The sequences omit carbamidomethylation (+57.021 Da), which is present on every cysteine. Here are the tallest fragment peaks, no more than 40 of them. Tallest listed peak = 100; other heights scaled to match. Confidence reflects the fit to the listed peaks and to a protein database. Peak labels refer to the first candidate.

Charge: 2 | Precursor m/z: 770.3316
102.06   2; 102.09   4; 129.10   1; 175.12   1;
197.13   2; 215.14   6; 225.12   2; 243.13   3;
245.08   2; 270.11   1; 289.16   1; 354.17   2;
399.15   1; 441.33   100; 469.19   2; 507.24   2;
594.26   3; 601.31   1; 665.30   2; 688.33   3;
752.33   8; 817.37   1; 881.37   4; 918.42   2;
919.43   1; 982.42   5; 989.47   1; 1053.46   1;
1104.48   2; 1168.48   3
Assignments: y1 +R at 175.12, y2 +N at 289.16, y4 +AM[Oxidation] at 507.24, y5 +S at 594.26, y6 +A at 665.30, y7 +S at 752.33, y8 +E at 881.37, y9 +T at 982.42, y10 +A at 1053.46, y11 +D at 1168.48, b2 +EL at 243.13, b11 at 1104.48, y6-64 at 601.31, y7-64 at 688.33, y8-64 at 817.37, y10-64 at 989.47, b2-18 at 225.12, b3-18 at 354.17, b4-18 at 469.19, a1 at 102.06, a2 at 215.14
Leading candidate: ELEDATESASAM[Oxidation]NR [0.99]
Modified residues: oxidation on M12 | Chemical formula: C59H98N18O28S | Calculated monoisotopic mass: 1538.6519 Da | Precursor error: -2.1 ppm | Matched intensity: 33% | Bonds covered: 12 of 13 | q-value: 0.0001 | Species: Danio rerio

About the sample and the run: Biological source: Danio rerio. Experimental condition: material: larval heads. Protein cleavage by trypsin. Instrument used: Q Exactive. The peak lists were processed by MaxQuant, which moves fragments of known charge to their 1+ m/z.